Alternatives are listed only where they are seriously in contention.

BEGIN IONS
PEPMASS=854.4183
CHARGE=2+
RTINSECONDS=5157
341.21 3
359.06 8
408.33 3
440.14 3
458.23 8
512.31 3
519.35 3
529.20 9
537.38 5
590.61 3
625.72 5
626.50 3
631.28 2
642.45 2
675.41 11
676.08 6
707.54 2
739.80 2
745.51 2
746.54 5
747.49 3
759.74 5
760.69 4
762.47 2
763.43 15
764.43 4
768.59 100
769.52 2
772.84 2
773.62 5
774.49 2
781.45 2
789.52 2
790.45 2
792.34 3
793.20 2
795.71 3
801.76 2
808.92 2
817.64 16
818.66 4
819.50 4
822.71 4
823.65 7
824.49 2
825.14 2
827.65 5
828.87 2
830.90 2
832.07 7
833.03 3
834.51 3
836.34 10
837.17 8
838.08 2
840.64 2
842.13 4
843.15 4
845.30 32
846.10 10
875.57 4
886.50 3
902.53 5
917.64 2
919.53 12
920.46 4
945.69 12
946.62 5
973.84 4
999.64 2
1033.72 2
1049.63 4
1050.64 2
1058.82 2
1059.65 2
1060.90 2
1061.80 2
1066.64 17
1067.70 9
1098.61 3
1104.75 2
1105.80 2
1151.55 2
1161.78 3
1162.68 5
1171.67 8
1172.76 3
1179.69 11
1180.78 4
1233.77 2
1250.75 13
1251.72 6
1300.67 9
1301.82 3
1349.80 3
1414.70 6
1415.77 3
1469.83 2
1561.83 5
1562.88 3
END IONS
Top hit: (+57.02)-DGEVALFRPEENFK
Confidence in the match: 80%
Competing matches: D(+57.02)GEVALFRPEENFK (10%)
Same sequence; the site is what is uncertain.
From protein: Probable branched-chain-amino-acid aminotransferase (ilvE, P63512)
Species: Staphylococcus aureus
Precursor neutral mass: 1706.822 Da
Peak labels under the best match: 768.59 y13++, 845.30 p-H2O++, 1066.64 y8, 763.43 y6, 1250.75 y10, 919.53 y7, 945.69 b8, 1179.69 y9, 675.41 y11++, 529.20 b5, 1300.67 b11, 1067.70 y8 13C, 1171.67 b10, 458.23 b4, 1251.72 y10 13C, 1414.70 b12, 902.53 y7-NH3, 1162.68 y9-NH3, 946.62 b8 13C, 537.38 y4, 1561.83 b13, 1180.78 y9 13C, 1049.63 y8-NH3, 920.46 y7 13C, 764.43 y6 13C, 408.33 y3, 1415.77 b12 13C, 1562.88 b13 13C, 341.21 b3-H2O, 1172.76 b10 13C, 1349.80 y11, 519.35 y4-H2O, 1301.82 b11 13C, 1050.64 y8-NH3 13C, 1233.77 y10-NH3, 642.45 b6, 789.52 b7

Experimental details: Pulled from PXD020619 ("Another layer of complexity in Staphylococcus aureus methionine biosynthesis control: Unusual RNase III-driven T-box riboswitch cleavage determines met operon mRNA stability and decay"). The sample was sourced from Staphylococcus aureus subsp. aureus str. Newman. The sample: strain: Newman; material: cells; medium: chemically defined medium without methionine; treatment: methionine addition after methionine deprivation; dose: 10 mM methionine; time: 60 min after methionine addition; method: Orbitrap Elite, label-free. The digesting enzyme was trypsin. MS/MS fragmentation: CID. Fragment tolerance: 0.5 m/z.